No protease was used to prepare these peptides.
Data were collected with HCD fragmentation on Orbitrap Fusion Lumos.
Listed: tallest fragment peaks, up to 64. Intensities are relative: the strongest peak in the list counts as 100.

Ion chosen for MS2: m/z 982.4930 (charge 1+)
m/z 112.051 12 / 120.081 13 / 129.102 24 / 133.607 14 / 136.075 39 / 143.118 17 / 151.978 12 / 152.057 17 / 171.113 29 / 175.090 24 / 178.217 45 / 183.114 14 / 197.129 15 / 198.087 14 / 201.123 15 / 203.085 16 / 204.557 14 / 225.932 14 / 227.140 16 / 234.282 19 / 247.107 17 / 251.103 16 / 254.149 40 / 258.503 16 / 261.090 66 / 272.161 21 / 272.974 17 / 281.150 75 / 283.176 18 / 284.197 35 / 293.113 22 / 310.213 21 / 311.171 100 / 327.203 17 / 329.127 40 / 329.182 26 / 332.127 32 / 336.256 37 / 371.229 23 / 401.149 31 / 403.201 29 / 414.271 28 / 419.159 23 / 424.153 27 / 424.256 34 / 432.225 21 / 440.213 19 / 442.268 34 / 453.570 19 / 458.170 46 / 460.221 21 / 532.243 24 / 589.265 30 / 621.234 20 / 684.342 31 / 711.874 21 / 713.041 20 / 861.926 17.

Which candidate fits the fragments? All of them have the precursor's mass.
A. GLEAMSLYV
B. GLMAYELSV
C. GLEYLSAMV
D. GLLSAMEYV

D (GLLSAMEYV).

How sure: almost certain
Labelled peaks: y2 281.150 | internal LSA-H2O 254.149 | imm. Y 136.075 | b3 284.197 | b5 442.268 | b5-H2O 424.256 | internal AME 332.127 | b7-H2O 684.342 | internal LSAM 403.201 | b2 171.113 | a5 414.271 | internal MEY 424.153 | internal SAME 419.159 | b4 371.229 | internal LSA 272.161 | a2 143.118